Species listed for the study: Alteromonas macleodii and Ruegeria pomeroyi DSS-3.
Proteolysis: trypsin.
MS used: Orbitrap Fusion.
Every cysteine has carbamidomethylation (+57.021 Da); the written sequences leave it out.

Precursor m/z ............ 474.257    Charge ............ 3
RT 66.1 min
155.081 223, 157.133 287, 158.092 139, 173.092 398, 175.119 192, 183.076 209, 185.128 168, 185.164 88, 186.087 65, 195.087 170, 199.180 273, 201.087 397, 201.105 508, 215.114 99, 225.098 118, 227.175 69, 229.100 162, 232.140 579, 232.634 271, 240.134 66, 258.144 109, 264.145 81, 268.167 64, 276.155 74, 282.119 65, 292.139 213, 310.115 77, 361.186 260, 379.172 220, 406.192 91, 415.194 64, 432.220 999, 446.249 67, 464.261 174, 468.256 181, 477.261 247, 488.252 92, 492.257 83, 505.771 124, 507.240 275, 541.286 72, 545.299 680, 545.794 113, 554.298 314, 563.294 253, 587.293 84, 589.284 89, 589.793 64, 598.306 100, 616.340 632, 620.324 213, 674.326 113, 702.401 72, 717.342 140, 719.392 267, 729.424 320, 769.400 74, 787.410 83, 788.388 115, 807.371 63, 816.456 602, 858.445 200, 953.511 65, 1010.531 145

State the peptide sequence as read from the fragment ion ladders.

In neutral form, the 3+ precursor at m/z 474.257 has a mass of 1419.749 Da.

y ladder from the C-terminus, baseline water + proton = 19.018:
y1 175.119: +156.101 = R
y2 232.140: +57.021 = G
y3 361.186: +129.046 = E
y4 432.220: +71.034 = A
y5 545.299: +113.079 = L/I
y6 616.340: +71.041 = A
y7 729.424: +113.084 = L/I
y8 816.456: +87.032 = S
y9 953.511: +137.055 = H
y10 1010.531: +57.020 = G
MH+ - last y ion: 410.23 = residues not identified by this step

Reading, N- to C-terminus: {410.23}GHSLALAEGR (unresolved stretches are given as masses). Any L could be I.

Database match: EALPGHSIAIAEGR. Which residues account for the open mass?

EALP weighs 410.217, for the gap of 410.23.
The peptide's calculated mass is 1419.747 Da.

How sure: secure
Ion assignments: y4 = 432.220, y5 = 545.299, y6 = 616.340, y8 = 816.456, y2 = 232.140, a2 = 173.092, b2 = 201.087, y7 = 729.424, y11(2+) = 554.298, internal AL-CO = 157.133, y3 = 361.186, internal PGHSIA = 563.294, y9(2+) = 477.261, internal PG = 155.081, internal PGHS = 379.172, internal PGH = 292.139, b2-H2O = 183.076, b9-H2O = 858.445, y1 = 175.119, parent-H2O(3+) = 468.256, internal GH = 195.087, internal AL = 185.128, y10 = 1010.531, y1-NH3 = 158.092, y10(2+) = 505.771, internal HS = 225.098, b7-H2O = 674.326, y2-NH3 = 215.114, b6-H2O = 587.293, internal PGHSI = 492.257, b8-H2O = 787.410, internal GHS = 282.119, y9 = 953.511, internal LPG = 268.167, y4-NH3 = 415.194